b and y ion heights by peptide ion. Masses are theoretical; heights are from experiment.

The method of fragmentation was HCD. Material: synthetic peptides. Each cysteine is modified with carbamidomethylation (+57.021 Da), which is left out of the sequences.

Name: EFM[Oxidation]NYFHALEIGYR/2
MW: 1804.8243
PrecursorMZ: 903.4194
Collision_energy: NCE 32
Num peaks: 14
175.119 24 y(1)
277.118 13 b(2)
395.204 30 y(3)
424.154 22 b(3)
479.759 14 y(8)++
508.288 35 y(4)
637.330 27 y(5)
750.414 41 y(6)
765.364 17 y(12)++
821.452 70 y(7)
958.510 100 y(8)
1105.579 71 y(9)
1268.642 18 y(10)
1382.685 21 y(11)

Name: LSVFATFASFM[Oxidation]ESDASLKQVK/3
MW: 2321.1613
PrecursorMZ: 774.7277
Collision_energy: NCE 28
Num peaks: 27
147.113 10 y(1)
201.123 34 b(2)
246.181 7 y(2)
300.192 13 b(3)
374.240 13 y(3)
447.260 6 b(4)
502.335 9 y(4)
626.316 7 y(11)++
699.850 13 y(12)++
702.451 8 y(6)
743.366 40 y(13)++
766.413 6 b(7)
773.488 15 y(7)
778.885 60 y(14)++
852.419 49 y(15)++
888.515 5 y(8)
902.943 94 y(16)++
938.461 100 y(17)++
975.547 15 y(9)
1011.996 92 y(18)++
1061.530 26 y(19)++
1104.589 13 y(10)
1105.046 26 y(20)++
1251.625 8 y(11)
1398.693 7 y(12)
1485.725 12 y(13)
1556.762 5 y(14)

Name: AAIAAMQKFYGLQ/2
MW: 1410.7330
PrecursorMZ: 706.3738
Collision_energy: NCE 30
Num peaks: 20
143.081 6 b(2)
147.076 100 y(1)
256.166 40 b(3)
260.160 13 y(2)
317.182 5 y(3)
327.203 23 b(4)
398.240 16 b(5)
480.245 6 y(4)
529.280 6 b(6)
627.314 4 y(5)
657.339 5 b(7)
755.409 13 y(6)
785.434 2 b(8)
883.467 12 y(7)
932.502 9 b(9)
1014.508 15 y(8)
1085.545 16 y(9)
1095.566 5 b(10)
1152.587 7 b(11)
1156.582 13 y(10)

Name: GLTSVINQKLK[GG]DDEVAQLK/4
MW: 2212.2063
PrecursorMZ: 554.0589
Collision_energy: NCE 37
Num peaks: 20
147.113 40 y(1)
171.113 62 b(2)
260.197 56 y(2)
272.160 12 b(3)
388.255 22 y(3)
459.293 100 y(4)
558.361 41 y(5)
636.843 6 y(10)++
687.404 24 y(6)
700.891 35 y(11)++
764.920 12 y(12)++
802.430 30 y(7)
821.942 51 y(13)++
878.484 33 y(14)++
917.457 45 y(8)
928.018 7 y(15)++
971.534 7 y(16)++
1159.595 29 y(9)
1272.679 25 y(10)
1400.774 11 y(11)

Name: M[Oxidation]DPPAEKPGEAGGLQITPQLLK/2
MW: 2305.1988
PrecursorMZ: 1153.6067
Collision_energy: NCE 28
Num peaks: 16
360.122 1 b(3)
373.281 1 y(3)
528.212 1 b(5)
598.392 11 y(5)
657.255 4 b(6)
699.440 3 y(6)
785.350 2 b(7)
825.483 2 y(16)++
974.049 2 y(19)++
1022.576 100 y(20)++
1167.710 2 y(11)
1238.747 2 y(12)
1521.864 13 y(15)
1607.773 1 b(16)
1649.958 2 y(16)
1708.821 2 b(17)

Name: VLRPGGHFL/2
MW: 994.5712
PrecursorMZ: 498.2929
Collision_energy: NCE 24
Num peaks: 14
132.102 2 y(1)
213.160 3 b(2)
279.170 34 y(2)
359.211 63 b(7)++
369.261 13 b(3)
392.217 2 y(7)++
416.229 2 y(3)
432.746 100 b(8)++
448.759 2 y(8)++
580.357 6 b(6)
627.325 14 y(6)
717.415 62 b(7)
783.426 7 y(7)
896.510 4 y(8)

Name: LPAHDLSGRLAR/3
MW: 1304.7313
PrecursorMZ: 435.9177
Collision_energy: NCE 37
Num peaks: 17
175.119 34 y(1)
211.144 7 b(2)
246.156 5 y(2)
282.181 1 b(3)
286.685 1 y(5)++
330.201 7 y(6)++
359.240 8 y(3)
386.743 93 y(7)++
444.257 78 y(8)++
512.786 90 y(9)++
534.267 1 b(5)
548.305 100 y(10)++
572.363 2 y(5)
596.831 28 y(11)++
659.395 9 y(6)
772.479 7 y(7)
887.506 8 y(8)

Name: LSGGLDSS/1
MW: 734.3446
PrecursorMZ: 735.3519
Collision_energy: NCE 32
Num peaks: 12
193.082 16 y(2)
201.123 20 b(2)
258.145 4 b(3)
308.109 14 y(3)
315.166 100 b(4)
421.193 4 y(4)
428.250 20 b(5)
478.214 4 y(5)
535.236 8 y(6)
543.277 25 b(6)
622.268 8 y(7)
630.309 5 b(7)

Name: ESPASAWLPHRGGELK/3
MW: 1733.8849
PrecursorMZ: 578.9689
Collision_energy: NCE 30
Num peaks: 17
147.113 14 y(1)
217.082 11 b(2)
260.197 23 y(2)
398.725 1 y(7)++
447.251 52 y(8)++
503.282 5 y(5)
503.793 22 y(9)++
596.833 36 y(10)++
632.352 40 y(11)++
659.383 2 y(6)
675.867 100 y(12)++
711.386 60 y(13)++
759.912 60 y(14)++
796.442 4 y(7)
893.495 57 y(8)
1006.579 7 y(9)
1192.659 2 y(10)